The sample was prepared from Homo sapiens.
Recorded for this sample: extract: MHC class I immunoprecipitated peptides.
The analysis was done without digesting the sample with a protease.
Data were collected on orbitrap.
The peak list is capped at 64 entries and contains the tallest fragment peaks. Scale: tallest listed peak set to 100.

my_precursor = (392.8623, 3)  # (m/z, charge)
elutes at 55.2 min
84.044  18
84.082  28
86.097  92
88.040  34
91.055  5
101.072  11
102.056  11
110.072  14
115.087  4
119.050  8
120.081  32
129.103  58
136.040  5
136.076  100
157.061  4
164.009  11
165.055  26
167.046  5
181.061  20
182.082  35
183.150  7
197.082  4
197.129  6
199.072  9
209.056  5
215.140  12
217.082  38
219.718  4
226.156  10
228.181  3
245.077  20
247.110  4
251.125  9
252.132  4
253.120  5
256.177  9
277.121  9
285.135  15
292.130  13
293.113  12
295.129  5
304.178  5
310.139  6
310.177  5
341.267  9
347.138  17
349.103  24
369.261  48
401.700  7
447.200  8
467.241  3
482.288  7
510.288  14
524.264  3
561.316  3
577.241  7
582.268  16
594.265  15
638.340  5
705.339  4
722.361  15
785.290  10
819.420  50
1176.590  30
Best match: DELPKFHQY
Estimated probability: 0.99
Precursor mass error: +3.3 ppm
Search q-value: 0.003
Precursor neutral mass: 1175.565 Da
Order not fixed by the main ion series: D1-E2
Explained peaks: imm(Y) at 136.076, imm(L/I) at 86.097, y6 at 819.420, a2 at 217.082, y1 at 182.082, a1 at 88.040, imm(F) at 120.081, imm(K-NH3) at 84.082, b2 at 245.077, imm(E-H2O) at 84.044, internal-FH at 285.135, y5 at 722.361, y4 at 594.265, imm(H) at 110.072, y2-H2O at 292.130, y2-NH3 at 293.113, imm(Q) at 101.072, imm(E) at 102.056, internal-PK at 226.156, y3 at 447.200, y6-NH3(2+) at 401.700, y4-NH3 at 577.241, y2 at 310.139, internal-PKFHQ at 638.340, y5-NH3 at 705.339